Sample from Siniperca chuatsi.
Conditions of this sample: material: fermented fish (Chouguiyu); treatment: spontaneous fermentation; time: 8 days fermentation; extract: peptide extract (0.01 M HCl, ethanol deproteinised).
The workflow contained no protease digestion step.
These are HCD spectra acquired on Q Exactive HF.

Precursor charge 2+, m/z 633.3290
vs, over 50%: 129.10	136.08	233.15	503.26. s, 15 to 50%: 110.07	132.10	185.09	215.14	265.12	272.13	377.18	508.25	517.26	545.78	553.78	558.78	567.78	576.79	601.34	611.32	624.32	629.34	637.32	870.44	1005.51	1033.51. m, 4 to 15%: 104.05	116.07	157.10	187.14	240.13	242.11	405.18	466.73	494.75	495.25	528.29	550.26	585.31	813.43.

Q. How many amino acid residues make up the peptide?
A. Residues: 11.

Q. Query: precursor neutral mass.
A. 1264.643 Da; that is (m/z − 1.00728) times 2.

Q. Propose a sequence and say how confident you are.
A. RDKQTPSGYTL - almost certain

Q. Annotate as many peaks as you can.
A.
132.10  y1
136.08  imm(Y)
157.10  internal PS-CO
185.09  internal PS
215.14  y2-H2O
233.15  y2
242.11  internal PSG
265.12  internal YT
272.13  b2
405.18  internal PSGY
508.25  b9-H2O(2+)
517.26  b9(2+)
528.29  b4
558.78  b10-H2O(2+)
567.78  b10(2+)
601.34  a5
611.32  b5-H2O
624.32  p-H2O(2+)
629.34  b5
637.32  y6
813.43  b7
870.44  b8
1005.51  a9
1033.51  b9

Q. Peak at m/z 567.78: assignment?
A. The peak at m/z 567.78 comes from b10(2+), that is, the first 10 residues (RDKQTPSGYT), charge 2+.

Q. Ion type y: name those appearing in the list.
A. y1, y2 and y6.